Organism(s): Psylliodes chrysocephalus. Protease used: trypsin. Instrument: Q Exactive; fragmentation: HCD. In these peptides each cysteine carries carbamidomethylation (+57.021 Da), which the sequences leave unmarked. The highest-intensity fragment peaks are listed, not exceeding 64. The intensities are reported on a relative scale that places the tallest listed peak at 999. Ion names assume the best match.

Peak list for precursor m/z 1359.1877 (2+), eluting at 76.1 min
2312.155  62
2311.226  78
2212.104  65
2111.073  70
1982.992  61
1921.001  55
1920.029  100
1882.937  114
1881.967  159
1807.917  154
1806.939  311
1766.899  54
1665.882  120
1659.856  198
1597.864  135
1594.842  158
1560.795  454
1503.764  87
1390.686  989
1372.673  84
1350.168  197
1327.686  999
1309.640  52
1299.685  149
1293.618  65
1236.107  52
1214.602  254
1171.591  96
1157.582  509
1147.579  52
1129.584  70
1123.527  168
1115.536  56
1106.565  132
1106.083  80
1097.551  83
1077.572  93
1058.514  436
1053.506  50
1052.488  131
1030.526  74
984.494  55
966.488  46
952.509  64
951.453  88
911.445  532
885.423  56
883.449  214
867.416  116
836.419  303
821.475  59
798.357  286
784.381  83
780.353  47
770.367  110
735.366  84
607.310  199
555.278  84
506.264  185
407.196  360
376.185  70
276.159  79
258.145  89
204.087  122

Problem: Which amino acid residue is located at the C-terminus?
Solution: K = lysine.

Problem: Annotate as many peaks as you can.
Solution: {"276.159": "y(2)", "407.196": "y(3)", "506.264": "y(4)", "607.310": "y(5)", "735.366": "y(6)", "836.419": "y(7)", "951.453": "y(8)", "1052.488": "y(9)", "1123.527": "y(10)", "1293.618": "y(12)", "1390.686": "y(13)", "1503.764": "y(14)", "1560.795": "y(15)", "1659.856": "y(16)", "1806.939": "y(17)", "1920.029": "y(18)", "1077.572": "y(20)++", "1106.083": "y(21)++", "1171.591": "y(22)++", "1236.107": "y(23)++", "1309.640": "y(24)++", "376.185": "b(3)", "798.357": "b(7)", "911.445": "b(8)", "1058.514": "b(9)", "1157.582": "b(10)", "1214.602": "b(11)", "1327.686": "b(12)", "1594.842": "b(15)", "1665.882": "b(16)", "1766.899": "b(17)", "1881.967": "b(18)", "1982.992": "b(19)", "2111.073": "b(20)", "2212.104": "b(21)", "1106.565": "b(21)++", "258.145": "y(2)-H2O", "1372.673": "y(13)-H2O", "780.353": "b(7)-H2O", "1097.551": "b(21)-H2O++", "1147.579": "b(22)-NH3++", "770.367": "a(7)", "883.449": "a(8)", "1129.584": "a(10)", "1299.685": "a(12)", "1350.168": "prec-H2O++", "555.278": "internal-PGLATD"}

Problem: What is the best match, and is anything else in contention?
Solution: VFEMGPHLFVGLPGLATDTQTVMEK
Est. probability: 0.99
Other candidates: none found

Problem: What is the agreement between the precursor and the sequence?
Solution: Error +0.1 ppm vs. calculated m/z 1359.1875.

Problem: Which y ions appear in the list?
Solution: y2, y3, y4, y5, y6, y7, y8, y9, y10, y12, y13, y14, y15, y16, y17, y18, y20, y21, y22, y23 and y24.

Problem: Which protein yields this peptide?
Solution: Proteasome subunit beta (PSYICH_LOCUS8273, A0A9P0GF49), residues 42 to 66.